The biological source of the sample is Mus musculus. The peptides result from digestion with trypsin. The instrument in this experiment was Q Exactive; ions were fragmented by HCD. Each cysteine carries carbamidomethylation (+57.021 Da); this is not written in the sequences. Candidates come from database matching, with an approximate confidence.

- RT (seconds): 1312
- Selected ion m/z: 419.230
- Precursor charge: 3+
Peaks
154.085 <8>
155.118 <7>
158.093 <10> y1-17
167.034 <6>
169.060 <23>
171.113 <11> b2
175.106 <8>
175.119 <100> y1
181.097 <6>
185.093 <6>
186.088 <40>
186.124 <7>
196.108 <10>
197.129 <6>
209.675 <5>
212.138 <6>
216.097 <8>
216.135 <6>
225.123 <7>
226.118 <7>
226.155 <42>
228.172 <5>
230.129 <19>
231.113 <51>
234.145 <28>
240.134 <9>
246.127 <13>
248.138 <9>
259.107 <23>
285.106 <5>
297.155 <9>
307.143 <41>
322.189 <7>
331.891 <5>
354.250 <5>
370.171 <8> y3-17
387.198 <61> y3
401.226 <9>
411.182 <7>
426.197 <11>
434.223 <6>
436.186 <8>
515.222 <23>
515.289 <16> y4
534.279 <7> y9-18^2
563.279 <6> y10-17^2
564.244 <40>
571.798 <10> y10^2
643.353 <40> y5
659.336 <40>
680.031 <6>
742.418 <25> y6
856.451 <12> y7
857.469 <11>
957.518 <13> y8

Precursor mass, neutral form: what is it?
The value is 1254.668 Da, the product of (m/z − 1.00728) and 3.

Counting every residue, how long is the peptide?
Residue count: 11.

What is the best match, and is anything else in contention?
1. IGQTNVQKPDR, probability 0.99

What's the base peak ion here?
Peak m/z 175.119 -> y1: the last residue (R), charge 1+.

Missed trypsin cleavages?
No missed cleavages.

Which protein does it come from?
Oxysterol-binding protein-related protein 6 (Osbpl6, Q8BXR9), residues 78 to 88.